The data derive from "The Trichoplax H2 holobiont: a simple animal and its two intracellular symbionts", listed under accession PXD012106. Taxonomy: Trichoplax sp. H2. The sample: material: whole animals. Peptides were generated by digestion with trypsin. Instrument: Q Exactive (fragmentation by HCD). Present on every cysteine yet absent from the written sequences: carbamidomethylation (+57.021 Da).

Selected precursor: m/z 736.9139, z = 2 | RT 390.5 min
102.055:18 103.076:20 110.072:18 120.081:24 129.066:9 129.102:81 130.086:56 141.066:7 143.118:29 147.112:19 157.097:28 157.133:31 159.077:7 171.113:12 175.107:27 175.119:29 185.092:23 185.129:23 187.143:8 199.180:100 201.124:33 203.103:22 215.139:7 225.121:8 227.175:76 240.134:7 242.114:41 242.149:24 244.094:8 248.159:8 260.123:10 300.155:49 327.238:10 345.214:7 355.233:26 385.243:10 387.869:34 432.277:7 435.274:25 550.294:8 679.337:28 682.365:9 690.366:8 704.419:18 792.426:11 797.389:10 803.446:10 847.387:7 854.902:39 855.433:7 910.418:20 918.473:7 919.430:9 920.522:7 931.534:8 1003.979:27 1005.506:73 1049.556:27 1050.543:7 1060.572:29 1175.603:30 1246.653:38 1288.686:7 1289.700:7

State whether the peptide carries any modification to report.
No modification to report.

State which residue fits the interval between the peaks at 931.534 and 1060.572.
Difference 129.038, in line with glutamate (E) (residue mass 129.043).

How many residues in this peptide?
13 amino acid residues.

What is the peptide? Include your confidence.
LADIENIITTELK (99%)

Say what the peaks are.
102.06 [Imm-E] | 129.10 [y1-H2O] | 130.09 [y1-NH3] | 147.11 [y1] | 157.13 [a2] | 185.13 [b2] | 300.16 [b3] | 704.42 [y6] | 931.53 [y8] | 1060.57 [y9] | 1288.69 [y11] | 1289.70 [y11+i]

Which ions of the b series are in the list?
b2 and b3.

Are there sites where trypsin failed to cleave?
None were missed.

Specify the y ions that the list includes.
y1, y6, y8, y9 and y11.

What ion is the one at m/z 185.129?
At m/z 185.129 the ion is b2, which denotes the first 2 residues (LA), charge 1+.